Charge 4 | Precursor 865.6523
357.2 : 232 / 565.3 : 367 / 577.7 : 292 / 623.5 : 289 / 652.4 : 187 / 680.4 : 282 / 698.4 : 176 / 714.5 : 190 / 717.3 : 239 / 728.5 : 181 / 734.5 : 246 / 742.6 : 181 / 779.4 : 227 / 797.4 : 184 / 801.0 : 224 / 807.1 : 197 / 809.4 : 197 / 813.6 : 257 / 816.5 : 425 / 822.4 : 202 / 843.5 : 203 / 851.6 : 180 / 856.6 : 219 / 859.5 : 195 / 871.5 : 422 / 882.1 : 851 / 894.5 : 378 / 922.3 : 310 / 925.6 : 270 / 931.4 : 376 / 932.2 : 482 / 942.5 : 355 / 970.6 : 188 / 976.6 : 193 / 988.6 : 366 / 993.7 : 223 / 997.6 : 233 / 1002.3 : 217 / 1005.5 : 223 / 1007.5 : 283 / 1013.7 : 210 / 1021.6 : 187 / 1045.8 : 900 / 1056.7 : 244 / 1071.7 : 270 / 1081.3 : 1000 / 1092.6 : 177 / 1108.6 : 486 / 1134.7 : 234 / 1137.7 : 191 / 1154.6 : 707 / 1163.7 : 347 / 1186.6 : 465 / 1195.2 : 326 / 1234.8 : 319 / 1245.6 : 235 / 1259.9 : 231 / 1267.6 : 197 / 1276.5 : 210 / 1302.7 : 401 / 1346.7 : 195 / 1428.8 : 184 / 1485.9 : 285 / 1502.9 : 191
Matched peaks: 565.3 is y5 | 680.4 is y6 | 779.4 is y7 | 894.5 is y8 | 1007.5 is y9 | 1108.6 is y10 | 1245.6 is y11 | 623.5 is y11^2 | 1302.7 is y12 | 1502.9 is y14 | 816.5 is y15^2 | 882.1 is y16^2 | 931.4 is y17^2 | 1045.8 is y19^2 | 1081.3 is y20^2 | 1137.7 is y21^2 | 1195.2 is y22^2 | 797.4 is y22^3 | 1259.9 is y23^2 | 997.6 is y28^3 | 357.2 is b3 | 871.5 is b8 | 942.5 is b9 | 1186.6 is b11 | 970.6 is b18-H2O^2 | 843.5 is a8
Likeliest peptide: NLELTADNAEDIADIVMEAEGHTLDVDSATMR
Certainty: 99%
Molecular formula: C142H231N39O57S2 | Precursor neutral mass: 3458.580 Da | Stretches of unproven order: N1-E3, T5-N8, D14-I15, A19-E20, S28-R32

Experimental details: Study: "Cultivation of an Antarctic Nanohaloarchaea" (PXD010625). Conditions of this sample: run type: fraction series; organism: Candidatus Nanohaloarchaeum antarcticus with Halorubrum lacusprofundi (enrichment co-culture); material: cells (whole cell protein extract); extract: SDS-PAGE gel slice, in-gel trypsin digest; fraction: gel slice below 52 kDa. The sample was digested using trypsin. MS/MS acquired on Orbitrap Fusion Lumos. Fragment m/z values are accurate only to about 0.5.